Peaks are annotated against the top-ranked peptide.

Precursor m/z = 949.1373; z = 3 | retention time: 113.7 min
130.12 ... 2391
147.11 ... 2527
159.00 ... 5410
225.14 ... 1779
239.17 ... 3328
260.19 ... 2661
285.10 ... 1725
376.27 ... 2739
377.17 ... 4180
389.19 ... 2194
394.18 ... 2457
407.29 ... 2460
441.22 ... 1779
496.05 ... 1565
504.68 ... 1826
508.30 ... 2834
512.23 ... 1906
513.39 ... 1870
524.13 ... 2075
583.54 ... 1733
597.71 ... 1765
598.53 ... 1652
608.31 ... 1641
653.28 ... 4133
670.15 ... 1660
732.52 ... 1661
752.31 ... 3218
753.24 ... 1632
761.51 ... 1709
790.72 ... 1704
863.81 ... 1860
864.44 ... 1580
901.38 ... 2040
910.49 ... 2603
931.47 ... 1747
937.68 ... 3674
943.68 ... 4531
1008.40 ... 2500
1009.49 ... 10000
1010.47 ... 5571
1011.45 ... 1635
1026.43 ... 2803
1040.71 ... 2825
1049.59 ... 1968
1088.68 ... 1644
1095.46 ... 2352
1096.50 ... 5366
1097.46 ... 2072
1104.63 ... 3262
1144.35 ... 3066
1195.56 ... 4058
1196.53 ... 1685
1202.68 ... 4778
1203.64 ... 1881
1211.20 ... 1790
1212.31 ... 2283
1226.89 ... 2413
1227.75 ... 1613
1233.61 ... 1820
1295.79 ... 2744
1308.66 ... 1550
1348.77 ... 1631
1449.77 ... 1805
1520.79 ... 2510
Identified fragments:
| m/z | ion |
|---|---|
| 147.11 | y1 |
| 260.19 | y2 |
| 407.29 | y3 |
| 508.30 | y4 |
| 1009.49 | y8 |
| 1096.50 | y9 |
| 1233.61 | y10 |
| 1348.77 | y11 |
| 1449.77 | y12 |
| 1520.79 | y13 |
| 1088.68 | y18++ |
| 1226.89 | y20++ |
| 863.81 | y21+++ |
| 394.18 | b3 |
| 670.15 | b5 |
| 1026.43 | b8 |
| 130.12 | y1-NH3 |
| 389.19 | y3-H2O |
| 239.17 | b2-H2O |
| 377.17 | b3-NH3 |
| 524.13 | b4-NH3 |
| 653.28 | b5-NH3 |
| 752.31 | b6-NH3 |
| 1008.40 | b8-H2O |
| 1195.56 | b9-NH3 |
| 1308.66 | b10-NH3 |
| 1211.20 | b20-H2O++ |
| 159.00 | imm(W) |
| 753.24 | b6-NH3 isotope |
| 1010.47 | y8 isotope |
| 1097.46 | y9 isotope |
| 1196.53 | b9-NH3 isotope |
Peptide call: QQHFEVEQWIATDHSPYQLTFIK
Certainty: 0.99
Modified residues: none; Formula: C132H189N33O38; Theoretical neutral mass: 2844.3871 Da; Mass error: +1.0 ppm; Intensity explained: 57%; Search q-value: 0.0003; From protein: PLAT domain-containing protein (LOC101262509, A0A3Q7G5R7); Location: 137-159; Organism: Solanum lycopersicum; Neutral mass: 2844.390 Da

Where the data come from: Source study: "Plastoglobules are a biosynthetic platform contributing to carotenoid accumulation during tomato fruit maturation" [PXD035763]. The sample originates from Solanum lycopersicum. Plastoglobules were isolated from chloroplasts of mature green tomato fruit and chromoplasts of ripe red fruit. Their proteomes were compared to test whether chromoplast plastoglobules act as a carotenoid biosynthesis platform. Two independent biological replicates were analysed per plastid type. The sample: strain: Micro-Tom; material: fruit plastoglobules. Cleaved with trypsin. MS/MS acquired on Orbitrap Exploris 480. Fragment m/z values are accurate only to about 0.5.